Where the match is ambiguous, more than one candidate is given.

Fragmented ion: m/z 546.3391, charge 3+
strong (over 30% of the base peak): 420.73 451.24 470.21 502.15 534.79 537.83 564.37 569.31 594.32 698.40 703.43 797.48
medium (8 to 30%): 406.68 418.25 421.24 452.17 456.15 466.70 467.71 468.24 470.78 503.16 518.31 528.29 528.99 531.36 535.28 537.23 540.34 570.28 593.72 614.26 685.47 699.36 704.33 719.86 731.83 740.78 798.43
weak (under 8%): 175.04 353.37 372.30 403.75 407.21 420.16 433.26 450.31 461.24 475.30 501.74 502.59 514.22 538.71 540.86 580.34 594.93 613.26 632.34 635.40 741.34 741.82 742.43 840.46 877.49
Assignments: 175.04 y1 +R; 569.31 y5; 698.40 y6 +E; 797.48 y7 +V; 467.71 y8²⁺ +H; 418.25 b1 +(tmtpro)-L; 531.36 b2 +I; 632.34 b3 +T; 703.43 b4 +A; 840.46 b5 +H; 420.73 b5²⁺; 470.21 b6²⁺ +V; 534.79 b7²⁺ +E; 731.83 b11²⁺; 685.47 b4-H2O; 461.24 b6-H2O²⁺; 540.34 precursor-H2O³⁺; 570.28 y5 isotope; 699.36 y6 isotope; 704.33 b4 isotope; 798.43 y7 isotope
Hits: {"(tmtpro)-LITAHVEPLLAR": "very high"}
Formula: C69[13C]7H130N18[15N]2O19
Precursor mass error: -2.6 ppm
Matched intensity: 48%
Cleavages seen: 8 of 11
Measured neutral mass: 1635.995 Da
Residues whose order the peaks leave open: P8-A11

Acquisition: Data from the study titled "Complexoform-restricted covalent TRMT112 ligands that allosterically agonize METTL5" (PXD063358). The material is from Homo sapiens. Recorded for this sample: strain: Ramos; material: cells; extract: streptavidin enrichment of probe-labelled proteins (protein-directed ABPP); method: TMT multiplex, MS3, Orbitrap; multiplexed conditions: DMSO or competitors FWG-1A, FWG-1B, FWG-2A, FWG-2B (50 µM, 3 h) followed by alkyne probes FWG-3A, FWG-3B, FWG-4A, FWG-4B (10 µM, 1 h); fraction: 08. Enzyme: trypsin. Precursor fragmentation: CID. The fragment scans are low resolution (about ±0.5 m/z).